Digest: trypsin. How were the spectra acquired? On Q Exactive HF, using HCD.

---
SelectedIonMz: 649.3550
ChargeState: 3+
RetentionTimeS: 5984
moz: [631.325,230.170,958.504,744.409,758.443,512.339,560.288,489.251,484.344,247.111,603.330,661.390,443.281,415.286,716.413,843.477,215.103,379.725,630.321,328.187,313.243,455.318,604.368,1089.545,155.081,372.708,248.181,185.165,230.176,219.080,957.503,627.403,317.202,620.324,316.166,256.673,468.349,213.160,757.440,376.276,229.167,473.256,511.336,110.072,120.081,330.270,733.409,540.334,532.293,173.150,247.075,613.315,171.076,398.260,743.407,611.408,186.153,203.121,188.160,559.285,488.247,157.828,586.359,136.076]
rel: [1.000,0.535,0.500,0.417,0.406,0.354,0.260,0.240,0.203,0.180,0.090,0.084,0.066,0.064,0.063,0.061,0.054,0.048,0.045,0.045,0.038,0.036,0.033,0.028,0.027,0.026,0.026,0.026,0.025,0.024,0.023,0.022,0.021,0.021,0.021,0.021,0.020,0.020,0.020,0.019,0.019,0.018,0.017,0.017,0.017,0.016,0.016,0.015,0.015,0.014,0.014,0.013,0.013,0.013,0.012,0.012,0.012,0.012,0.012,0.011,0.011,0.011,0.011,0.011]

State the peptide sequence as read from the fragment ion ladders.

Precursor m/z = 649.3550, charge = 3+, neutral mass = 1945.043 Da.

y fragments, read from the C-terminus, starting with one water and one proton (19.018):
y2 247.111: +228.093 = a gap that fits D + L/I, or E + V, or M + P, or N + N (order open)
y3 604.368: +357.257 = K(+229.16)
y4 661.390: +57.022 = G
y5 758.443: +97.053 = P
Going from the last y ion to the whole peptide (MH+): 1187.61 = an unresolved gap

Series: b; read from: N-terminus; start: a proton (1.007):
b1 317.202: +316.195 = S with the terminal +229.16
b3 489.251: +172.049 = a gap that fits D + G (order open)
b4 560.288: +71.037 = A
b5 631.325: +71.037 = A
b6 744.409: +113.084 = L/I
b7 843.477: +99.068 = V
b8 958.504: +115.027 = D
b9 1089.545: +131.041 = M

Joining the ladders at b 1089.545 and y 758.443: 99.07 = V

From these steps alone: [TMT6plex]-S[172.049]AALVDMVPGK[TMT6plex][228.093]. Mass does not tell L from I, so L stands for either.

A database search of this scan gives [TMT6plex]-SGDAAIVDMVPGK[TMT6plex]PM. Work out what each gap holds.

172.049 = GD (calculated 172.048)
228.093 = PM (calculated 228.093)
Its calculated mass is 1945.042 Da, and the precursor gives 1945.043.

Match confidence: 99%
Fragment matches:
631.325 b5
230.170 cleaved tag
958.504 b8
744.409 b6
758.443 y5
512.339 internal PGK[TMT6plex]
560.288 b4
489.251 b3
247.111 y2
603.330 a5
661.390 y4
415.286 internal GK[TMT6plex]
716.413 a6
843.477 b7
215.103 internal VD
379.725 y5++
328.187 internal IVD
455.318 internal K[TMT6plex]P
604.368 y3
1089.545 b9
155.081 internal PG
185.165 internal IV-CO
219.080 internal DM-CO
317.202 b1
213.160 internal IV
532.293 a4
247.075 internal DM
613.315 b5-H2O
611.408 internal VPGK[TMT6plex]
586.359 y3-H2O